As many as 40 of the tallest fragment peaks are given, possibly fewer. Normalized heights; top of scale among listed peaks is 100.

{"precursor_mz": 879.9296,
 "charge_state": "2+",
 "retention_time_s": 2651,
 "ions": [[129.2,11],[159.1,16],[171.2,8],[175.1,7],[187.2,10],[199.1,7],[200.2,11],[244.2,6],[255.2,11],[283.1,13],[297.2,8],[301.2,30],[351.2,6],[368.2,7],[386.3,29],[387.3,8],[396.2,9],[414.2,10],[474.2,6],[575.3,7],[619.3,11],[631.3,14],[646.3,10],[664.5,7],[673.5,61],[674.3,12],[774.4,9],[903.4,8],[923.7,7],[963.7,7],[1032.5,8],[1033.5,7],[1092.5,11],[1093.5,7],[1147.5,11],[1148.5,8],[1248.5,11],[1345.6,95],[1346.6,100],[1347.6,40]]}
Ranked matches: {"SVGGIPTDEEQATGLER": "99%"}
Modifications: none; Formula: C72H119N21O30; Monoisotopic mass: 1757.8432 Da; Precursor mass error: +0.8 ppm; Cleavages seen: 13 of 16; Observed mass: 1757.845 Da; Specificity: one end was not made by the enzyme; Stretches of unproven order: S1-V2, G14-E16
Ion assignments:
y1	175.1
y4	474.2
y5	575.3
y6	646.3
y7	774.4
y8	903.4
y9	1032.5
y10	1147.5
y11	1248.5
y12	1345.6
y12 2+	673.5
b2	187.2
b3	244.2
b4	301.2
b5	414.2
y12-H2O 2+	664.5
b4-H2O	283.1
b5-H2O	396.2
a2	159.1
a5	386.3
y10 13C	1148.5
y12 13C	1346.6

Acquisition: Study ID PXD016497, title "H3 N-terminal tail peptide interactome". Organism of origin: Xenopus laevis. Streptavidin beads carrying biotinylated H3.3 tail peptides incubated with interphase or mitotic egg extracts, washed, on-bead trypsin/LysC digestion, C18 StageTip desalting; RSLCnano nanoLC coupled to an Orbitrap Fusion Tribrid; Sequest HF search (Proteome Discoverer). Sample conditions: material: egg extract; extract: biotinylated H3.3 N-terminal tail peptide pull-down, streptavidin beads. Proteins were cut into peptides with trypsin. The experiment used HCD for fragmentation. Expect fragment mass errors of up to 0.5 m/z.